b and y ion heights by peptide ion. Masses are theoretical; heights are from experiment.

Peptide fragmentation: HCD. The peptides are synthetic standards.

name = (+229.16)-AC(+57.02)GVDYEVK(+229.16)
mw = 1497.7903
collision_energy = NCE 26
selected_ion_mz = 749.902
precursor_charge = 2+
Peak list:
301.207=0.35 [b1]
376.276=0.52 [y1]
461.238=0.16 [b2]
475.344=0.40 [y2]
518.259=0.09 [b3]
599.802=0.02 [y8++]
604.387=0.11 [y3]
617.328=0.19 [b4]
732.355=1.00 [b5]
767.450=0.88 [y4]
882.477=0.20 [y5]
895.418=0.08 [b6]
981.545=0.04 [y6]
1024.461=0.27 [b7]
1038.567=0.11 [y7]
1123.529=0.18 [b8]
1198.598=0.17 [y8]
//

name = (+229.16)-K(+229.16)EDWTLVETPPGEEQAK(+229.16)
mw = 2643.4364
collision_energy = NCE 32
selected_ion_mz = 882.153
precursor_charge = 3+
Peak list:
294.218=0.02 [b1++]
358.739=0.04 [b2++]
376.276=0.23 [y1]
416.252=0.70 [b3++]
447.313=0.26 [y2]
494.269=0.32 [y7++]
509.292=0.16 [b4++]
542.795=1.00 [y8++]
559.816=0.79 [b5++]
575.371=0.19 [y3]
587.428=0.07 [b1]
616.358=0.94 [b6++]
665.892=0.57 [b7++]
704.414=0.19 [y4]
730.414=0.58 [b8++]
780.937=0.18 [b9++]
831.498=0.28 [b3]
833.457=0.07 [y5]
890.478=0.26 [y6]
987.531=0.67 [y7]
1017.577=0.07 [b4]
1084.584=0.83 [y8]
1118.625=0.16 [b5]
1185.631=0.12 [y9]
1231.709=0.19 [b6]
1314.674=0.08 [y10]
1330.777=0.13 [b7]
1413.742=0.03 [y11]
1459.820=0.21 [b8]
1560.867=0.07 [b9]
//

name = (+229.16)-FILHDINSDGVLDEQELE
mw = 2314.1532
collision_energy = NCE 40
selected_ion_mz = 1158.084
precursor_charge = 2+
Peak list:
148.060=0.10 [y1]
261.145=0.06 [y2]
377.239=0.69 [b1]
490.323=0.92 [b2]
603.407=1.00 [b3]
642.843=0.31 [b9++]
671.354=0.51 [b10++]
720.888=0.04 [b11++]
740.466=0.24 [b4]
834.943=0.02 [b13++]
855.493=0.65 [b5]
968.577=0.10 [b6]
1082.620=0.06 [b7]
1284.679=0.04 [b9]
1341.700=0.04 [b10]
//

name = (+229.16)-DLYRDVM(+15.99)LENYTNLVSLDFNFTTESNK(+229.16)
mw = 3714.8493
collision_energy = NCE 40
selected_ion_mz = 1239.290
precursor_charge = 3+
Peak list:
345.197=0.52 [b1]
376.276=0.93 [y1]
389.226=0.07 [b4++]
446.740=0.29 [b5++]
458.281=0.19 [b2]
490.319=0.48 [y2]
496.274=0.10 [b6++]
569.792=0.10 [b7++]
577.351=1.00 [y3]
621.345=0.20 [b3]
690.855=0.16 [b9++]
706.393=0.47 [y4]
747.877=0.35 [b10++]
777.446=0.11 [b4]
807.441=0.75 [y5]
816.409=0.06 [y12++]
829.408=0.17 [b11++]
879.932=0.14 [b12++]
892.473=0.45 [b5]
908.489=0.72 [y6]
936.954=0.45 [b13++]
991.541=0.08 [b6]
993.496=0.13 [b14++]
1055.557=0.39 [y7]
1169.600=0.23 [y8]
1316.668=0.34 [y9]
1431.695=0.18 [y10]
//

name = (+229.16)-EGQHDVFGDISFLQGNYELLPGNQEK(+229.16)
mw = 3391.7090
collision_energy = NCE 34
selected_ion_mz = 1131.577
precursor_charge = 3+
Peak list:
359.213=0.01 [b1]
376.276=0.12 [y1]
398.693=0.08 [b5++]
448.227=0.08 [b6++]
451.251=0.14 [y6++]
505.318=0.06 [y2]
507.793=0.03 [y7++]
521.761=0.05 [b7++]
544.293=0.03 [b3]
550.272=0.02 [b8++]
607.786=0.29 [b9++]
633.377=0.04 [y3]
664.328=0.11 [b10++]
681.352=0.04 [b4]
707.844=0.15 [b11++]
747.420=0.03 [y4]
781.378=0.05 [b12++]
796.379=0.13 [b5]
804.441=0.08 [y5]
837.920=0.07 [b13++]
895.447=0.12 [b6]
901.494=1.00 [y6]
930.460=0.03 [b15++]
987.481=0.05 [b16++]
1014.578=0.15 [y7]
1042.516=0.07 [b7]
1069.013=0.06 [b17++]
1099.537=0.02 [b8]
1127.662=0.07 [y8]
1133.534=0.07 [b18++]
1190.076=0.02 [b19++]
1214.564=0.13 [b9]
1256.705=0.06 [y9]
1327.648=0.07 [b10]
1414.680=0.03 [b11]
1419.768=0.02 [y10]
1561.748=0.02 [b12]
1590.833=0.02 [y12]
1674.833=0.01 [b13]
//

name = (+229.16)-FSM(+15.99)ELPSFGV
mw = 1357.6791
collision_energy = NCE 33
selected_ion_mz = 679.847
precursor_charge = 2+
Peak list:
118.086=0.03 [y1]
175.108=0.11 [y2]
322.176=0.20 [y3]
377.239=0.03 [b1]
409.208=0.02 [y4]
464.271=0.03 [b2]
506.261=0.45 [y5]
611.306=0.08 [b3]
619.345=0.02 [y6]
740.349=0.84 [b4]
853.433=1.00 [b5]
1037.517=0.14 [b7]
1184.586=0.02 [b8]
1241.607=0.01 [b9]
//